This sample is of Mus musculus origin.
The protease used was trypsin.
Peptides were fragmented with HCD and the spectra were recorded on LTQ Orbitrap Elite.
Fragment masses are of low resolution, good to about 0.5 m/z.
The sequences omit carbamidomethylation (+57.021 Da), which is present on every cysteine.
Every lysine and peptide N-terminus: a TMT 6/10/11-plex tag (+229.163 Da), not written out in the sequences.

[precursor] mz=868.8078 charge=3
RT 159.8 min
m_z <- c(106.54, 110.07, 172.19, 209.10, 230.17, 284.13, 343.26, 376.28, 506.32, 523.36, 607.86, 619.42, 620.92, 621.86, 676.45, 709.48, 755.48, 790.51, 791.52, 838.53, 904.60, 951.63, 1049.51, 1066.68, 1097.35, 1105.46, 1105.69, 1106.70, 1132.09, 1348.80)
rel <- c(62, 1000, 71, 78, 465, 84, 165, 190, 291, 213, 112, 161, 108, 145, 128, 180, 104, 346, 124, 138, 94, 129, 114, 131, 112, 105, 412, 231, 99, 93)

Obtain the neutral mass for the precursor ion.
The calculation (m/z − 1.00728) × 3 returns 2603.402 Da.

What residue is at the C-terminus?
Residue: lysine (K).

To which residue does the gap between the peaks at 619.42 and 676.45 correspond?
The spacing of 57.03 matches glycine (G), whose residue mass is 57.02.

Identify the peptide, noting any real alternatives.
LYIGNLSDHAGPADLESVFK
Reliability: confident, 99%
Other possibilities: none close

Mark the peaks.
imm. H at 110.07 | b1++ at 172.19 | b1+ at 343.26 | y1+ at 376.28 | b2+ at 506.32 | y2+ at 523.36 | b3+ at 619.42 | b9++ at 621.86 | b4+ at 676.45 | y4+ at 709.48 | b5+ at 790.51 | b5+ isotope at 791.52 | y5+ at 838.53 | y6+ at 951.63 | y7+ at 1066.68 | b8+ at 1105.69 | b8+ isotope at 1106.70

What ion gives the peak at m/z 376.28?
The peak at m/z 376.28 is assigned to y1+, which represents the last residue (K), charge 1+.

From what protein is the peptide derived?
Insulin-like growth factor 2 mRNA-binding protein 3 (Igf2bp3, Q9CPN8), residues 4 to 23.

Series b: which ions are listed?
b1, b2, b3, b4, b5, b8 and b9.

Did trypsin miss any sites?
The peptide contains none.